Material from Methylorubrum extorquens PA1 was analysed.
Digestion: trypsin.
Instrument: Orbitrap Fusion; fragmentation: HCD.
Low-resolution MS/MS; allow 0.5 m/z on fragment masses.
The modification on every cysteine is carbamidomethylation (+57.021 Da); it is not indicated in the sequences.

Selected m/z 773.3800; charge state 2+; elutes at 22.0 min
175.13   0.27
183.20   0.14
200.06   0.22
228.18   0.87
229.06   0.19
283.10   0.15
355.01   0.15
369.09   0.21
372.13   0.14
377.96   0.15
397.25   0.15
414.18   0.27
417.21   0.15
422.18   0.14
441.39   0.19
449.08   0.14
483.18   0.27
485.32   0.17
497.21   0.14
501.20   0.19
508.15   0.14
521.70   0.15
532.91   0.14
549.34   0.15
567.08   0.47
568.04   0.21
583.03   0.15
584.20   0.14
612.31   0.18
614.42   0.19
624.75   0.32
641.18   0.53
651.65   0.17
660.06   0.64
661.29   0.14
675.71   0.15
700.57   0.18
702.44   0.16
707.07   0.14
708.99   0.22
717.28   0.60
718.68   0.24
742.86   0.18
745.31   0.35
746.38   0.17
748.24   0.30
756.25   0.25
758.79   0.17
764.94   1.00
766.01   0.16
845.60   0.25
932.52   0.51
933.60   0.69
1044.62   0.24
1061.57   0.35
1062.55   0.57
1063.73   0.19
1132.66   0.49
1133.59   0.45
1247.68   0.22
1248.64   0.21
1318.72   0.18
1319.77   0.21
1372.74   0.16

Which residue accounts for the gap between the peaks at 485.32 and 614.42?
gap=129.10; residue=glutamate (E); residue mass=129.04

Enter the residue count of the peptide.
14 residues long.

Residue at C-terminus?
R, arginine.

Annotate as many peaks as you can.
y1 175.13
y3 417.21
y7 845.60
y8 932.52
y9 1061.57
y10 1132.66
y10++ 567.08
y11 1247.68
y11++ 624.75
y12 1318.72
y12++ 660.06
y13++ 717.28
b2 228.18
b4 414.18
b5 485.32
b6 614.42
b4-NH3 397.25
y11 M+1 1248.64

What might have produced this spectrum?
LNADAESGENKLER, probability 99%

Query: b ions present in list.
b2, b4, b5 and b6.

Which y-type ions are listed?
y1, y3, y7, y8, y9, y10, y11, y12 and y13.